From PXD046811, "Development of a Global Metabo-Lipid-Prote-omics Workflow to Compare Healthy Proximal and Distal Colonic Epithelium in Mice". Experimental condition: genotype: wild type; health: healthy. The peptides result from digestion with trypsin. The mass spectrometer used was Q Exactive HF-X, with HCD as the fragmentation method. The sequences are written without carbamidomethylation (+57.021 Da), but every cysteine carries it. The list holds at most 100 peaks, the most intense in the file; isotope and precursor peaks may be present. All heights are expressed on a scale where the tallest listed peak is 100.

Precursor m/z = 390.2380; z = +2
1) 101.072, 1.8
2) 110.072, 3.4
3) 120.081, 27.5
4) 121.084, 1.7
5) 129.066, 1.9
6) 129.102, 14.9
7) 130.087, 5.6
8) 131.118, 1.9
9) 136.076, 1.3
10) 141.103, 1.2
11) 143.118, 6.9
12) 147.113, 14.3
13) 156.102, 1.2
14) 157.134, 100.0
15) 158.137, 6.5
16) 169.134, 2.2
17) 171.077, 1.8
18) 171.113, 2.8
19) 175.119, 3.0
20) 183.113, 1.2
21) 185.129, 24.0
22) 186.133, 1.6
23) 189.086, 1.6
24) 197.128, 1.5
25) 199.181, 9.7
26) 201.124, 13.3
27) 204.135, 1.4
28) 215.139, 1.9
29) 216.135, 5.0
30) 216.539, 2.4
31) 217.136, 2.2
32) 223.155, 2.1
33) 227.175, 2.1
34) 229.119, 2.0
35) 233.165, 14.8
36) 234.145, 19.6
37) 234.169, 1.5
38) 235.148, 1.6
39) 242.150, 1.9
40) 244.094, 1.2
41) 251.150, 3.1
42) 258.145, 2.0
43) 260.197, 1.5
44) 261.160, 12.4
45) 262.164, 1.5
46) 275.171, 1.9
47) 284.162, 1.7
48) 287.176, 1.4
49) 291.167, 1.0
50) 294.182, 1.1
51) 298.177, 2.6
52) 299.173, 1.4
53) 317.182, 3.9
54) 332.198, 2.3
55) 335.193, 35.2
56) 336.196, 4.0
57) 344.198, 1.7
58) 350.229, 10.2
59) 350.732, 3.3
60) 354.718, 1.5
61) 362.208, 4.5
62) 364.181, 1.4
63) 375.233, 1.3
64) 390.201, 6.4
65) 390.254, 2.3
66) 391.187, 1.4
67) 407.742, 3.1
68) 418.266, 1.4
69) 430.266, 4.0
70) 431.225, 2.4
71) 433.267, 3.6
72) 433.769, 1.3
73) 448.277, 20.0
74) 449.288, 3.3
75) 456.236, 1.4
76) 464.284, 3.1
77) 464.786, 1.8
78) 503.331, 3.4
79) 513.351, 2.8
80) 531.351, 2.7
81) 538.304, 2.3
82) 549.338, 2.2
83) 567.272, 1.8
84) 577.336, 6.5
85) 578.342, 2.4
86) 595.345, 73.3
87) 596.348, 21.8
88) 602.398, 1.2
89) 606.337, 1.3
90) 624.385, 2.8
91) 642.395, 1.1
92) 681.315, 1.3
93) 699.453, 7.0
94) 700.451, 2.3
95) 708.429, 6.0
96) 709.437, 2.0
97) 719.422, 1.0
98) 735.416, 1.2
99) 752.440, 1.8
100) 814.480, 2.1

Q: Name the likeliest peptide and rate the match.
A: ALFLTSK
Estimated confidence: 0.99

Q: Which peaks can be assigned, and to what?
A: [(120.081, "Imm-F"), (121.084, "Imm-F iso1"), (129.102, "y1-18"), (130.087, "y1-17"), (147.113, "y1"), (157.134, "a2"), (158.137, "a2 iso1"), (171.077, "internal TS-18"), (185.129, "b2"), (186.133, "b2 iso1"), (189.086, "internal TS"), (197.128, "internal LT-18"), (215.139, "internal LT"), (216.135, "y2-18"), (233.165, "internal LF-28"), (234.145, "y2"), (234.169, "internal LF-28 iso1"), (235.148, "y2 iso1"), (261.160, "internal LF"), (262.164, "internal LF iso1"), (298.177, "y5^2"), (317.182, "y3-18"), (332.198, "b3"), (335.193, "y3"), (336.196, "y3 iso1"), (344.198, "internal FLT-18"), (354.718, "y6^2"), (362.208, "internal FLT"), (430.266, "y4-18"), (448.277, "y4"), (577.336, "y5-18"), (578.342, "y5-18 iso1"), (595.345, "y5"), (596.348, "y5 iso1"), (708.429, "y6"), (709.437, "y6 iso1")]

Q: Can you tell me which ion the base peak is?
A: The peak at m/z 157.134 belongs to a2, i.e. the first 2 residues (AL), charge 1+, minus CO.

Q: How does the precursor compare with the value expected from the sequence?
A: With a calculated m/z of 390.2367, the error comes to +3.3 ppm.

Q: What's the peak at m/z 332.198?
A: What appears at m/z 332.198 is b3, namely the first 3 residues (ALF), charge 1+.